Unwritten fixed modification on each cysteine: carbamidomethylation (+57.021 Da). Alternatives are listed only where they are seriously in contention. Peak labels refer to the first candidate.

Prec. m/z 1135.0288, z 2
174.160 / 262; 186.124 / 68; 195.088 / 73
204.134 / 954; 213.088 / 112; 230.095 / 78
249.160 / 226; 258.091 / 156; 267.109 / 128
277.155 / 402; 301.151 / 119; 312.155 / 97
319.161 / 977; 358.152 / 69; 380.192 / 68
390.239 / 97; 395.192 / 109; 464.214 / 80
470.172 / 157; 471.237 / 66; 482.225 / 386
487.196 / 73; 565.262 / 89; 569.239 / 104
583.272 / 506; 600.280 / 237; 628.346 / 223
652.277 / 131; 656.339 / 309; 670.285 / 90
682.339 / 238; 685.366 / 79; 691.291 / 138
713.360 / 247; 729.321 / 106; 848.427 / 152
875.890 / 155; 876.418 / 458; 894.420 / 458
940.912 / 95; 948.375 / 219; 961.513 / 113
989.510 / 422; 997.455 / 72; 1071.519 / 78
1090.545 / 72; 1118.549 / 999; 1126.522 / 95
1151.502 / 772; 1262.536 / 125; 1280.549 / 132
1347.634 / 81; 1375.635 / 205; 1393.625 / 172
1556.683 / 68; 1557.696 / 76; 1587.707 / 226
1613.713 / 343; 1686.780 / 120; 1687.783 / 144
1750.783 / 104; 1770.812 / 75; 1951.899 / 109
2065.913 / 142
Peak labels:
204.134: y2
319.161: y3
482.225: y4
583.272: y5
682.339: y6
894.420: y8
1151.502: y10
1280.549: y11
1393.625: y12
1556.683: y13
1613.713: y14
1750.783: y15
875.890: y15^2
277.155: b2
390.239: b3
656.339: b5
713.360: b6
876.418: b7
989.510: b8
1118.549: b9
1375.635: b11
1587.707: b13
1686.780: b14
2065.913: b17
186.124: y2-H2O
301.151: y3-H2O
464.214: y4-H2O
565.262: y5-H2O
1262.536: y11-H2O
249.160: a2
628.346: a5
685.366: a6
848.427: a7
961.513: a8
1347.634: a11
1126.522: precursor-NH3^2
195.088: int. HG
213.088: int. PD
230.095: int. PC-CO
258.091: int. PC
267.109: int. EH
312.155: int. PDV
358.152: int. HGY
380.192: int. IEH
470.172: int. PCPD
471.237: int. HGYL
487.196: int. EHGY
569.239: int. PCPDV
670.285: int. PCPDVT
691.291: int. PDVTYN(deam)
1557.696: y13+i
1687.783: b14+i
Matches:
  YLIEHGYLEPCPDVTYN(deam)GK, firm, 99%
Calculated mass: 2268.0409 Da
Bonds covered: 14 of 18
Observed mass: 2268.043 Da
Residues the ladder does not order: Y1-L2, P10-C11, P12-D13, G18-K19

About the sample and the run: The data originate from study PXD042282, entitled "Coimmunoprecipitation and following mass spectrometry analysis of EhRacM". Sample: Entamoeba histolytica HM-1:IMSS. Recorded for this sample: strain: HM-1:IMSS; material: trophozoites; genotype: HA-EhRacM overexpression; treatment: DSP crosslinking; medium: BIS medium; extract: anti-HA co-immunoprecipitation eluate. Protease used: trypsin. The instrument in this experiment was Orbitrap Fusion Lumos.